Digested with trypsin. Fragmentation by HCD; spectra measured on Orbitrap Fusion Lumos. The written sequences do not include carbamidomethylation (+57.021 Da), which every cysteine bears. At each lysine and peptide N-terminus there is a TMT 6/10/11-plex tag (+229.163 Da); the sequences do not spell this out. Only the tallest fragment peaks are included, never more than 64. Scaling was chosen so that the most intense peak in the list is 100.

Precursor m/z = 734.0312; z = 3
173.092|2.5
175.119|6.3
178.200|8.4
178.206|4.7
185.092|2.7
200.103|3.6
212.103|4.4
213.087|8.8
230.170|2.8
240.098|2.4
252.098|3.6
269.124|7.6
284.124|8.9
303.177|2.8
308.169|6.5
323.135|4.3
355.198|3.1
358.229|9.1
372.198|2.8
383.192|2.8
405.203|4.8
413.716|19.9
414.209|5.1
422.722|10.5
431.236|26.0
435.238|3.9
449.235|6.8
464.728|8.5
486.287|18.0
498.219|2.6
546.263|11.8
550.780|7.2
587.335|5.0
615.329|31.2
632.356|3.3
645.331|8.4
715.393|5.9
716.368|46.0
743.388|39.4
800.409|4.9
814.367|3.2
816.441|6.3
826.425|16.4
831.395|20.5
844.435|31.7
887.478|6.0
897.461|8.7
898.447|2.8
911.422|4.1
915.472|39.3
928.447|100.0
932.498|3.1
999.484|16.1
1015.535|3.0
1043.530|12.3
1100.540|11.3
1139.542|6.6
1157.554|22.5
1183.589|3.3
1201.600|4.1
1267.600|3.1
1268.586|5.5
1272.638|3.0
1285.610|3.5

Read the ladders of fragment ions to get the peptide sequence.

At charge 3+, a precursor m/z of 734.0312 gives a neutral mass of 2199.072 Da.

y-ion series, C-terminus onward, starting at 19.018 (water plus a proton):
y1 175.119: +156.101 = R
y2 303.177: +128.058 = Q
y3 431.236: +128.059 = Q
y4 546.263: +115.027 = D
y5 645.331: +99.068 = V
y6 716.368: +71.037 = A
y7 831.395: +115.027 = D
y8 928.447: +97.052 = P
y9 999.484: +71.037 = A
y11 1157.554: +158.070 = possibly A + S, or G + T (order not shown)
y12 1285.610: +128.056 = Q
From the last y ion up to MH+: 914.47 = a stretch of undetermined residues

The b-ion series, read from the N-terminus, with a start of 1.007 (one proton):
b1 358.229: +357.222 = Q with the terminal +229.16
b2 486.287: +128.058 = Q
b3 615.329: +129.042 = E
b4 743.388: +128.059 = Q
b5 844.435: +101.047 = T
b6 915.472: +71.037 = A
b7 1043.530: +128.058 = Q
b9 1201.600: +158.070 = possibly A + S, or G + T (order not shown)
b10 1272.638: +71.038 = A

That gives QQEQTAQ<158.070>APDAVDQQR; these steps do not settle the rest.

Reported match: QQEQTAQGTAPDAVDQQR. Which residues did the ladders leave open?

Gap 158.070 -> GT (158.069)
Whole peptide: calculated 2199.072 Da, measured 2199.072.

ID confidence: 99%
Fragment annotation:
175.119 y1+ +R
303.177 y2+ +Q
431.236 y3+ +Q
546.263 y4+ +D
645.331 y5+ +V
716.368 y6+ +A
831.395 y7+ +D
928.447 y8+ +P
464.728 y8++
999.484 y9+ +A
1157.554 y11+ +GT
1285.610 y12+ +Q
358.229 b1+ +Q
486.287 b2+ +Q
615.329 b3+ +E
743.388 b4+ +Q
844.435 b5+ +T
915.472 b6+ +A
1043.530 b7+ +Q
1201.600 b9+ +GT
1272.638 b10+ +A
414.209 y3-NH3+
814.367 y7-NH3+
911.422 y8-NH3+
1139.542 y11-H2O+
1267.600 y12-H2O+
1268.586 y12-NH3+
826.425 b5-H2O+
897.461 b6-H2O+
898.447 b6-NH3+
1183.589 b9-H2O+
587.335 a3+
715.393 a4+
816.441 a5+
887.478 a6+
1015.535 a7+
1100.540 p++
173.092 TA internal
185.092 PD-CO internal
200.103 AQ internal
213.087 PD internal
284.124 APD internal
383.192 PDAV internal
498.219 PDAVD internal
230.170 tag ion